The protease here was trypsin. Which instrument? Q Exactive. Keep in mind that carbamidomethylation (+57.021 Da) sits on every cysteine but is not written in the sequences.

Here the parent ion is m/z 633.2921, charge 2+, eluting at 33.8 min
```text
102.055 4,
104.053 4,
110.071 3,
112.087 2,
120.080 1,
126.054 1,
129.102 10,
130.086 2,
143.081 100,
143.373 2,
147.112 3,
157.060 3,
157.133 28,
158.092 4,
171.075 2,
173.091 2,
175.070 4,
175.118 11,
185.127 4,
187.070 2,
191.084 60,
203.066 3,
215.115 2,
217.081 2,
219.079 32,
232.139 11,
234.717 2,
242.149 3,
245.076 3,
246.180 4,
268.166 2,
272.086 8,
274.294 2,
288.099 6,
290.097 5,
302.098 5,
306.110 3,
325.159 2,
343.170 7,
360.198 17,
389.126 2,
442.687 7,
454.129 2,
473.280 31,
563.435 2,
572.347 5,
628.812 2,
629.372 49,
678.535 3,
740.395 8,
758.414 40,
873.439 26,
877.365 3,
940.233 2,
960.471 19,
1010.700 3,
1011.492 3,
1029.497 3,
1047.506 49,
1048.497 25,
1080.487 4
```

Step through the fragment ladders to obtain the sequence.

Taking the precursor at m/z 633.2921 with its charge of 2+, we get a neutral mass of 1264.570 Da.

The y series goes from the C-terminus, and its starting value is water plus a proton (19.018):
y1 175.118: +156.100 = R
y2 232.139: +57.021 = G
y3 360.198: +128.059 = Q
y4 473.280: +113.082 = L/I
y5 572.347: +99.067 = V
y6 629.372: +57.025 = G
y7 758.414: +129.042 = E
y8 873.439: +115.025 = D
y9 960.471: +87.032 = S
y10 1047.506: +87.035 = S
From the last y ion up to MH+: 218.07 = a mass that would fit A + M(+15.99), or M + S

b ladder, starting at 1.007 for a proton, read from the N-terminus:
b2 219.079: +218.072 = a mass that would fit A + M(+15.99), or M + S
b3 306.110: +87.031 = S

Combined: <gap 218.072>SSDEGVLQGR. These steps give only the mass of each gap. L = Leu or Ile.

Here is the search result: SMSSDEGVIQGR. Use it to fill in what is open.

The gap of 218.072 is SM, calculated 218.073.
Whole peptide: calculated 1264.572 Da, measured 1264.570.

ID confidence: firm
Interpreted peaks:
  102.055 imm E
  104.053 imm M
  112.087 imm R-17
  157.060 SS-18 internal
  158.092 y1-17
  175.070 SS internal
  175.118 y1
  187.070 EG internal
  191.084 a2
  203.066 SD internal
  215.115 y2-17
  217.081 DE-28 internal
  219.079 b2
  232.139 y2
  242.149 IQ internal
  245.076 DE internal
  272.086 SSD-18 internal
  288.099 b3-18
  290.097 SSD internal
  302.098 DEG internal
  306.110 b3
  343.170 y3-17
  360.198 y3
  389.126 SDEG internal
  473.280 y4
  572.347 y5
  629.372 y6
  740.395 y7-18
  758.414 y7
  873.439 y8
  960.471 y9
  1029.497 y10-18
  1047.506 y10